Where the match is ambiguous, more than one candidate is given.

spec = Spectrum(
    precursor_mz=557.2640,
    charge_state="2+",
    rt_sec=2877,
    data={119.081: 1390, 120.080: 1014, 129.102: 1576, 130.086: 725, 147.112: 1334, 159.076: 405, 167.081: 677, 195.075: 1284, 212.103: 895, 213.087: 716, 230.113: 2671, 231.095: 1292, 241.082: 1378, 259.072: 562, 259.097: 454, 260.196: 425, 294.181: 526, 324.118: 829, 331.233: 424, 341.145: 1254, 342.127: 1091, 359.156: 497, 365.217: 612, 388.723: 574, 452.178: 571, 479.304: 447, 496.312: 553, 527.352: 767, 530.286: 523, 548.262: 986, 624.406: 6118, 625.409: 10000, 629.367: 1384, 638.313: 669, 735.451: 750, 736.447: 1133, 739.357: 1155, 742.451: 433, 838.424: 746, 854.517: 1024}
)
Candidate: QM[+15.9949]VTTDFQK - 85%
PTMs: oxidation on M2
Calculated monoisotopic mass: 1112.5172 Da
Precursor mass error: -3.4 ppm
Bonds covered: 4 of 8
Observed mass: 1112.513 Da
Order not shown by the fragments: Q1-M2, T5-Q8
Fragment ions: immonium F at 120.08 | y1-H2O+ at 129.10 | y1-NH3+ at 130.09 | y1+ at 147.11 | b2-CH4SO+ at 212.10 | b2-NH3+ at 259.07 | parent-H2O++ at 548.26 | y5+ at 638.31 | y6+ at 739.36 | y7+ at 838.42

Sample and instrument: Biological source: Cricetulus griseus. The sample: strain: CHO-K1 (monoclonal antibody producing); material: cells; medium: SFM-II; treatment: temperature shift to 31 °C. Proteolytic enzyme: trypsin. Mass spectrometer: Orbitrap Eclipse. Fragmentation method: HCD.